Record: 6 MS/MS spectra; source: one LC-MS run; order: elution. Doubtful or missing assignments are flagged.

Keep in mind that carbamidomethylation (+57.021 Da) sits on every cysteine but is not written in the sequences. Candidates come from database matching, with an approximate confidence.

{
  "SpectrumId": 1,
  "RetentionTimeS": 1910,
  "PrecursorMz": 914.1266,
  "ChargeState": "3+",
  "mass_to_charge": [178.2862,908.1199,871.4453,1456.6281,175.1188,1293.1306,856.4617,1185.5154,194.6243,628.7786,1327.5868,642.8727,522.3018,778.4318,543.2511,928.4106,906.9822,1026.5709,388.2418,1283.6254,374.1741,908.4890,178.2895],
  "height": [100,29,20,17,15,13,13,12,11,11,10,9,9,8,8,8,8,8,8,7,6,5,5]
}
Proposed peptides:
- ERQEQQEQEAAELQAVTAIAEGRR (90%)
Formula: C111H186N38O43
Mass error: +1.6 ppm
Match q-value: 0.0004
Protein match: DNA-directed RNA polymerase subunit omega (rpoZ, P0A802)
Measured neutral mass: 2739.358 Da
Residues whose order the peaks leave open: E1-E4, Q5-E7, Q8-E9, L13-Q14, A15-E21, G22-R23
Fragment annotation:
m/z 175.1188: y1
m/z 194.6243: y3++
m/z 388.2418: y3
m/z 522.3018: y10++
m/z 543.2511: b4
m/z 628.7786: b10++
m/z 642.8727: y12++
m/z 778.4318: y15++
m/z 856.4617: y8-NH3
m/z 906.9822: y17++
m/z 908.1199: prec-H2O+++
m/z 928.4106: b7
m/z 1026.5709: y10-NH3
m/z 1185.5154: b9
m/z 1283.6254: b23++
m/z 1327.5868: b11
m/z 1456.6281: b12

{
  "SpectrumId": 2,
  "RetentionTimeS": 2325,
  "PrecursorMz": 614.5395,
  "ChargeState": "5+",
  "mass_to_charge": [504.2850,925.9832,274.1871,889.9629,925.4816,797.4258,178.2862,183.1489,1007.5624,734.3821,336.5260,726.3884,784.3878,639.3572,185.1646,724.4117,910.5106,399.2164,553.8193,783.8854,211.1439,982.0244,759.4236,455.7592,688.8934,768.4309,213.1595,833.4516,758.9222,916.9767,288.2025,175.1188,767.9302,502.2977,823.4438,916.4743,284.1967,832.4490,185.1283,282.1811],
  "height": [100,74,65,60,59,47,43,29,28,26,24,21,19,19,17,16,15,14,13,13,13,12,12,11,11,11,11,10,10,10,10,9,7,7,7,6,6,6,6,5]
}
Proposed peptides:
- VLALAALHHHVDVASEDALVPLASHLDVR (99%)
Formula: C137H222N40O40
Mass error: +1.4 ppm
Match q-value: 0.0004
Protein match: Cytidylate kinase (cmk, P0A6I2)
Measured neutral mass: 3067.661 Da
Residues whose order the peaks leave open: V1-L2, L4-V13, L26-D27
Fragment annotation:
m/z 175.1188: y1
m/z 183.1489: PL-CO internal
m/z 185.1283: LA internal
m/z 185.1646: a2
m/z 211.1439: PL internal
m/z 213.1595: b2
m/z 274.1871: y2
m/z 282.1811: PLA internal
m/z 284.1967: b3
m/z 336.5260: y9+++
m/z 399.2164: y7++
m/z 455.7592: y8++
m/z 502.2977: y4
m/z 504.2850: y9++
m/z 553.8193: y10++
m/z 639.3572: y5
m/z 688.8934: b13++
m/z 724.4117: b14++
m/z 726.3884: y6
m/z 758.9222: b15-H2O++
m/z 759.4236: b15-H2O++ 13C
m/z 767.9302: b15++
m/z 768.4309: b15++ 13C
m/z 797.4258: y7
m/z 823.4438: b16-H2O++
m/z 832.4490: b16++
m/z 889.9629: b17++
m/z 910.5106: y8
m/z 916.4743: b18-H2O++
m/z 916.9767: b18-H2O++ 13C
m/z 925.4816: b18++
m/z 925.9832: b18++ 13C
m/z 982.0244: b19++
m/z 1007.5624: y9

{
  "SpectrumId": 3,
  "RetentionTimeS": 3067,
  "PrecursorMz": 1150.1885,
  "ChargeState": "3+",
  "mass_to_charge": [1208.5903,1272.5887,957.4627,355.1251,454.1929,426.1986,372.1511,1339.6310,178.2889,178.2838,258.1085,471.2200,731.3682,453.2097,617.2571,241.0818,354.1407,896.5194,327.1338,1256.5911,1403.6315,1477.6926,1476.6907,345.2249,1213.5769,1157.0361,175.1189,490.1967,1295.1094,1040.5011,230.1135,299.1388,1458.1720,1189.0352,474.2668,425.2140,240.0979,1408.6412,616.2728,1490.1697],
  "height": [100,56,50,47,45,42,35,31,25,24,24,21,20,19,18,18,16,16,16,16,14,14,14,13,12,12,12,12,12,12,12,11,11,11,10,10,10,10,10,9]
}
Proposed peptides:
- QENVYYYITTLNENYHMPAM[Oxidation]PEGAEEGIR (80%)
- QENVYYYITTLNENYHM[Oxidation]PAMPEGAEEGIR (5%)
Protein match: Pyruvate dehydrogenase E1 component (aceE, P0AFG9)
Measured neutral mass: 3447.544 Da
Fragment annotation for the leading candidate:
m/z 175.1189: y1
m/z 230.1135: a2
m/z 240.0979: b2-H2O
m/z 241.0818: b2-NH3
m/z 258.1085: b2
m/z 299.1388: YY-CO internal
m/z 327.1338: YY internal
m/z 345.2249: y3
m/z 354.1407: b3-H2O
m/z 355.1251: b3-NH3
m/z 372.1511: b3
m/z 453.2097: b4-H2O
m/z 454.1929: b4-NH3
m/z 471.2200: b4
m/z 474.2668: y4
m/z 490.1967: YYY internal
m/z 616.2728: b5-H2O
m/z 617.2571: b5-NH3
m/z 731.3682: y7
m/z 957.4627: y9
m/z 1040.5011: y10-CH4SO
m/z 1208.5903: y12-CH4SO
m/z 1272.5887: y12
m/z 1339.6310: y13-CH4SO
m/z 1403.6315: y13
m/z 1476.6907: y14-CH4SO
m/z 1477.6926: y14-CH4SO 13C

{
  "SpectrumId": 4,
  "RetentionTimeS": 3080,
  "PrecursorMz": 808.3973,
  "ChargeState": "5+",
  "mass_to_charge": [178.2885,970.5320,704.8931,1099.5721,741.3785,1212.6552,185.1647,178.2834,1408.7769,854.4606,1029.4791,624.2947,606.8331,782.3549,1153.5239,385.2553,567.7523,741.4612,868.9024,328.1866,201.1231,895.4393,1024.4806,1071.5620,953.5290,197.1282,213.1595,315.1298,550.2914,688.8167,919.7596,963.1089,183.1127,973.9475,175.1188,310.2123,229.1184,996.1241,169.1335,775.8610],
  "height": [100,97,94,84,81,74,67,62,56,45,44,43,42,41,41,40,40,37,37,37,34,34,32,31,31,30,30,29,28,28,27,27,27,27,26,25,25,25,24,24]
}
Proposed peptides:
- LVDVAQDLVVTEDDCGTHEGIMMTPVIEGGDVKEPLR (90%)
Formula: C171H281N45O61S3
Mass error: +1.7 ppm
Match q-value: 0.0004
Protein match: DNA-directed RNA polymerase subunit beta' (rpoC, P0A8T8)
Measured neutral mass: 4036.950 Da
Residues whose order the peaks leave open: L1-V2, V4-D7, T11-T24, P25-V26, G29-D31, V32-E34, P35-L36
Fragment annotation:
m/z 169.1335: PV-CO internal
m/z 175.1188: y1
m/z 183.1127: VT-H2O internal
m/z 185.1647: a2
m/z 197.1282: PV internal
m/z 201.1231: VT internal
m/z 213.1595: b2
m/z 229.1184: DL internal
m/z 310.2123: PVI internal
m/z 315.1298: AQD internal
m/z 328.1866: b3
m/z 385.2553: y3
m/z 550.2914: y10++
m/z 606.8331: y11++
m/z 704.8931: y13++
m/z 741.3785: b7
m/z 741.4612: y6
m/z 854.4606: b8
m/z 953.5290: b9
m/z 970.5320: y9
m/z 996.1241: y27+++
m/z 1099.5721: y10
m/z 1212.6552: y11
m/z 1408.7769: y13

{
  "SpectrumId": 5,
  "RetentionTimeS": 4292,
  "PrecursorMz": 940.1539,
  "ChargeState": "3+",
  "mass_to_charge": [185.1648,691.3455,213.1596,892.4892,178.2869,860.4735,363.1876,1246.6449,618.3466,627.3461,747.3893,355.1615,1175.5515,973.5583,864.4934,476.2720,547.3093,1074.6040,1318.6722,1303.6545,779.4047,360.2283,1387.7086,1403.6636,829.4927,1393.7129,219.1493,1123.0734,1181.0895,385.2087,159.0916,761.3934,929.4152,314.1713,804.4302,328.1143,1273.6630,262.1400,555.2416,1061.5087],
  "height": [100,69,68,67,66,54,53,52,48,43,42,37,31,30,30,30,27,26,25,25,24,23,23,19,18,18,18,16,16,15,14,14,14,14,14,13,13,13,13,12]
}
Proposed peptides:
- IVFVDVRPDTMNIDETLIEAAITDK (99%)
Formula: C124H204N30O42S
Mass error: -2.5 ppm
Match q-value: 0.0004
Protein match: dTDP-4-amino-4,6-dideoxygalactose transaminase (wecE, P27833)
Measured neutral mass: 2817.440 Da
Residues whose order the peaks leave open: I1-V2, V4-D5, V6-R7, P8-M11, D14-E15, D24-K25
Fragment annotation:
m/z 185.1648: a2
m/z 213.1596: b2
m/z 262.1400: y2
m/z 314.1713: VDV internal
m/z 360.2283: b3
m/z 363.1876: y3
m/z 385.2087: IEAA internal
m/z 476.2720: y4
m/z 547.3093: y5
m/z 618.3466: y6
m/z 747.3893: y7
m/z 829.4927: b7
m/z 860.4735: y8
m/z 973.5583: y9
m/z 1074.6040: y10
m/z 1123.0734: y20++
m/z 1273.6630: b11
m/z 1303.6545: y23++
m/z 1318.6722: y12
m/z 1387.7086: b12
Probably mixed in: SRFSLSTLPAADFPNLDDWQSEVEFTLPQATM[Oxidation]K, charge 4, m/z 940.21; its peaks: y6 691.3455, b7 779.4047, y7 804.4302, b8 892.4892, b12 1246.6449, b13 1393.7129

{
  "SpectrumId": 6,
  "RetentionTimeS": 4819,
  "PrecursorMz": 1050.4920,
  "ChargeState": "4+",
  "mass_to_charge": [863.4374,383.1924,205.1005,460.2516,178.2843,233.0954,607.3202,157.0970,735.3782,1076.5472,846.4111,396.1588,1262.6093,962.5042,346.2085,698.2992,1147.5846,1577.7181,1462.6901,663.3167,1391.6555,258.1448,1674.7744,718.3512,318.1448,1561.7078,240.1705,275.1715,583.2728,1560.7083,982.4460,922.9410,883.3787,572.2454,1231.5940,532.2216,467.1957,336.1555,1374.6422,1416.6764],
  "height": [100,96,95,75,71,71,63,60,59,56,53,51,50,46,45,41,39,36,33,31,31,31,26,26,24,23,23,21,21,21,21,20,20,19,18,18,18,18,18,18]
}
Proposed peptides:
- TMYATLEEAIDAAREEFLADNPGIDAEDANVQQFNAQK (90%)
Formula: C180H276N48O66S
Mass error: -1.1 ppm
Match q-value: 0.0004
Protein match: Acidic protein MsyB (msyB, P25738)
Measured neutral mass: 4197.939 Da
Residues whose order the peaks leave open: T1-M2, T5-N21, P22-I24, Q37-K38
Fragment annotation:
m/z 205.1005: a2
m/z 233.0954: b2
m/z 258.1448: y2-NH3
m/z 275.1715: y2
m/z 318.1448: YAT-H2O internal
m/z 336.1555: YAT internal
m/z 346.2085: y3
m/z 383.1924: PGID internal
m/z 396.1588: b3
m/z 460.2516: y4
m/z 467.1957: b4
m/z 583.2728: PGIDAE internal
m/z 607.3202: y5
m/z 663.3167: b6-H2O
m/z 718.3512: y6-NH3
m/z 735.3782: y6
m/z 846.4111: y7-NH3
m/z 863.4374: y7
m/z 922.9410: y17++
m/z 962.5042: y8
m/z 1076.5472: y9
m/z 1147.5846: y10
m/z 1262.6093: y11
m/z 1391.6555: y12
m/z 1462.6901: y13
m/z 1577.7181: y14

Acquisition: The sample was obtained from Escherichia coli. The sample: run type: fraction series; strain: K12; material: affinity pull-down eluate from cell lysate; genotype: SPA-tagged nusG; treatment: anti-FLAG pull-down, bait NusG; extract: sulfo-SDA crosslinked tryptic peptides, peptide size exclusion fraction; fraction: SEC fraction 06. Enzymatic digestion was performed using trypsin. Instrument for these spectra: Orbitrap Fusion Lumos.